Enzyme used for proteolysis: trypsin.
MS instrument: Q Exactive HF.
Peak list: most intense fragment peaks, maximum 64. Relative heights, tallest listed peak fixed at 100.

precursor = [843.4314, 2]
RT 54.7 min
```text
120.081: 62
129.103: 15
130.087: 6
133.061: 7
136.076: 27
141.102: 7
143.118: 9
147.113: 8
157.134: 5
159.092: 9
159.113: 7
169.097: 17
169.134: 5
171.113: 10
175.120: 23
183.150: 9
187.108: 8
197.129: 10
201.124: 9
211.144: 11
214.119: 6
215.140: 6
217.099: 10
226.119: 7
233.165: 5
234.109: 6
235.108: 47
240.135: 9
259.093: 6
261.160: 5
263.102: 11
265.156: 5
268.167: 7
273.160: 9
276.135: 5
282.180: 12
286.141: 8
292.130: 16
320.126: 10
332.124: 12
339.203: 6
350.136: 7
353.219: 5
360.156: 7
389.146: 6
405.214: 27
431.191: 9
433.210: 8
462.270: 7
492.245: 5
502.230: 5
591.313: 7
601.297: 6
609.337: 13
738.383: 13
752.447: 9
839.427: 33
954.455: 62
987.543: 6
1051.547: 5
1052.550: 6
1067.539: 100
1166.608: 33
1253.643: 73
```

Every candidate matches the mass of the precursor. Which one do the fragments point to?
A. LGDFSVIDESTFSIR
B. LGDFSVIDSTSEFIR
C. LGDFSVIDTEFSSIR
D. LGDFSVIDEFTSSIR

C

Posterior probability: 99%
Annotated peaks: 175.120: y1+; 462.270: y4+; 609.337: y5+; 738.383: y6+; 839.427: y7+; 954.455: y8+; 1067.539: y9+; 1166.608: y10+; 1253.643: y11+; 171.113: b2+; 286.141: b3+; 433.210: b4+; 502.230: b5-H2O+; 601.297: b6-H2O+; 143.118: a2+; 405.214: a4+; 159.113: int. SV-CO; 169.097: int. SV-H2O; 187.108: int. SV; 201.124: int. SI; 217.099: int. FS-H2O; 235.108: int. FS; 263.102: int. DF; 320.126: int. GDF; 332.124: int. DFS-H2O; 350.136: int. DFS; 120.081: imm(F)